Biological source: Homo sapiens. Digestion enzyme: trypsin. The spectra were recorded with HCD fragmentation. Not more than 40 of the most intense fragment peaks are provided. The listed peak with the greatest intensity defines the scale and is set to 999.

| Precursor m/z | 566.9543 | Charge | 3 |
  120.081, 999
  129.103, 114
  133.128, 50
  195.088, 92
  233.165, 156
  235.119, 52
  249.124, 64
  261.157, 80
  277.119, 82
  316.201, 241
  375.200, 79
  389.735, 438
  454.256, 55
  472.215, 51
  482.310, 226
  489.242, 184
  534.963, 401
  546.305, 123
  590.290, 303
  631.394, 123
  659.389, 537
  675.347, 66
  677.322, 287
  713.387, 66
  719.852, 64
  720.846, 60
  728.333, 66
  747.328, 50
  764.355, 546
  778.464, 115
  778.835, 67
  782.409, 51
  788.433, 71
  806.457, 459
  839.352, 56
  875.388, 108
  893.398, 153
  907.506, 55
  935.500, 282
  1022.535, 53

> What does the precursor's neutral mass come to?
Multiplying (m/z − 1.00728) by 3 gives a neutral mass of 1697.841 Da.

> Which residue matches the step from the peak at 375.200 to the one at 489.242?
The step is 114.042; asparagine (N) has residue mass 114.043 and matches it.

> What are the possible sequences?
FIRELFESSTNNNK (confident)

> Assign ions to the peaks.
375.200 is y3 +NNK, 489.242 is y4 +N, 590.290 is y5 +T, 677.322 is y6 +S, 764.355 is y7 +S, 893.398 is y8 +E, 261.157 is b2 +FI, 546.305 is b4 +RE, 659.389 is b5 +L, 806.457 is b6 +F, 935.500 is b7 +E, 1022.535 is b8 +S, 719.852 is b12^2, 129.103 is y1-H2O, 472.215 is y4-NH3, 747.328 is y7-NH3, 875.388 is y8-H2O, 233.165 is a2, 631.394 is a5, 778.464 is a6, 907.506 is a7, 249.124 is int. FE-CO, 277.119 is int. FE, 120.081 is immonium F

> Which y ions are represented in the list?
y3, y4, y5, y6, y7 and y8.